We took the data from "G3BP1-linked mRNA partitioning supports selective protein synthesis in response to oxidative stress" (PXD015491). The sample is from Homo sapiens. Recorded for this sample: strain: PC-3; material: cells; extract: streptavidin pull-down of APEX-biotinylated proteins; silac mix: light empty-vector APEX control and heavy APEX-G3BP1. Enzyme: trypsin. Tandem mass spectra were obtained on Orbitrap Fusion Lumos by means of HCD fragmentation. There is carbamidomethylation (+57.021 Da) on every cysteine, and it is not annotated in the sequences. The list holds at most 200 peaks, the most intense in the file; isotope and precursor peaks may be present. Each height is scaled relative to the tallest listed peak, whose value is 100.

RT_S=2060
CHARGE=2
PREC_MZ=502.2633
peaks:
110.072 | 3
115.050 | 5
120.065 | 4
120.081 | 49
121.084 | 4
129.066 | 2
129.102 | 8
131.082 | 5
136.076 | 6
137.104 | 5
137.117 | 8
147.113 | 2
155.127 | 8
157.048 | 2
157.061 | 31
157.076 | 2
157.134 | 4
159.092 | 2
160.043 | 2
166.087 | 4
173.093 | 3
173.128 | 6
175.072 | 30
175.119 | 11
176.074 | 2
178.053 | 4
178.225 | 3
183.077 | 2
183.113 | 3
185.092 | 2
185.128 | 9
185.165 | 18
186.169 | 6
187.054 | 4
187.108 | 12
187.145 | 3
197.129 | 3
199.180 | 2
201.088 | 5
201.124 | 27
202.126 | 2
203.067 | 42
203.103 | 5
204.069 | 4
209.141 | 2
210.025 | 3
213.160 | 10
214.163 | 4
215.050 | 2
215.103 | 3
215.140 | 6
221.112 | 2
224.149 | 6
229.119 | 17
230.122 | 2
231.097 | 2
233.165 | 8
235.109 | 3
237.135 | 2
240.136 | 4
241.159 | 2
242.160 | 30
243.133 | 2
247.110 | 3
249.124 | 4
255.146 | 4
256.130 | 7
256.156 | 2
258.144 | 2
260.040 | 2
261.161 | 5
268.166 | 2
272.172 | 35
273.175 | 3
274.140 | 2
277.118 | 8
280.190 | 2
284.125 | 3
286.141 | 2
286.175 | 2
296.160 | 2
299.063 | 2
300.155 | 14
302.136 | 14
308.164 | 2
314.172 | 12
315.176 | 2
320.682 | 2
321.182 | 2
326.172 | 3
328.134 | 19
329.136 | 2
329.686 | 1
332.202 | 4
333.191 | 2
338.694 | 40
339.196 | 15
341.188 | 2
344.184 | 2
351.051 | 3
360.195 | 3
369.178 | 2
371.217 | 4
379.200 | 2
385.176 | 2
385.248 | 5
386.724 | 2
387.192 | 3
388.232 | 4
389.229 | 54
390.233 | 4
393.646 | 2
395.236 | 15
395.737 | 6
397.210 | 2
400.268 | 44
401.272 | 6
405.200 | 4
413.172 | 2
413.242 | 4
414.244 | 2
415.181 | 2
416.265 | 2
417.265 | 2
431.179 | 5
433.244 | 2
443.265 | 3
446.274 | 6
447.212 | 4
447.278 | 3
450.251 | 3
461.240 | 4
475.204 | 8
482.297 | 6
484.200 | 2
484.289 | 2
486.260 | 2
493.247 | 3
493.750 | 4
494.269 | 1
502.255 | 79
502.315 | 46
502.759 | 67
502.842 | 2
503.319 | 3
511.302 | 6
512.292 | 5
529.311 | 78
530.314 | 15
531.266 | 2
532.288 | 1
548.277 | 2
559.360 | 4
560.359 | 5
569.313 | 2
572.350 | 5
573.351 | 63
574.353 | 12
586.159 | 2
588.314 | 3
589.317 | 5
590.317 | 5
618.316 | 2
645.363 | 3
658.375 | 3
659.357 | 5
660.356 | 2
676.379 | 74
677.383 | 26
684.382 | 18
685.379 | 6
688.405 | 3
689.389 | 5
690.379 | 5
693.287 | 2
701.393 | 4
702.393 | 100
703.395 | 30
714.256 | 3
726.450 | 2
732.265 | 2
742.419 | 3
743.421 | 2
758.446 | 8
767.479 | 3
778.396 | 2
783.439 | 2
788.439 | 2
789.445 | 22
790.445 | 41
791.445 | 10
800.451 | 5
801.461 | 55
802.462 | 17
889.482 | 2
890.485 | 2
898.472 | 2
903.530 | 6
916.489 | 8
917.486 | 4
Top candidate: SDVEAIFSK(+8.01)
Probability: 0.99
PTMs: a heavy SILAC label on K9
Monoisotopic mass: 1002.5113 Da
Error: +0.7 ppm
Bond coverage: 7 of 8
Measured neutral mass: 1002.512 Da
Order not shown by the fragments: A5-I6
Peak assignments: 120.08 immonium F, 121.08 immonium F+i, 137.12 y1-18, 155.13 y1, 175.07 a2, 176.07 a2+i, 203.07 b2, 204.07 b2+i, 224.15 y2-18, 242.16 y2, 274.14 a3, 284.13 b3-18, 296.16 internal-EAI-18, 300.16 internal-VEA, 302.14 b3, 314.17 internal-EAI, 315.18 internal-EAI+i, 371.22 y3-18, 389.23 y3, 390.23 y3+i, 413.17 b4-18, 413.24 internal-VEAI, 414.24 internal-VEAI+i, 415.18 internal-DVEA, 431.18 b4, 461.24 internal-EAIF, 493.75 precursor-17^2, 573.35 y5, 574.35 y5+i, 684.38 y6-18, 685.38 y6-18+i, 702.39 y6, 703.40 y6+i, 801.46 y7, 802.46 y7+i, 898.47 y8-18, 916.49 y8, 917.49 y8+i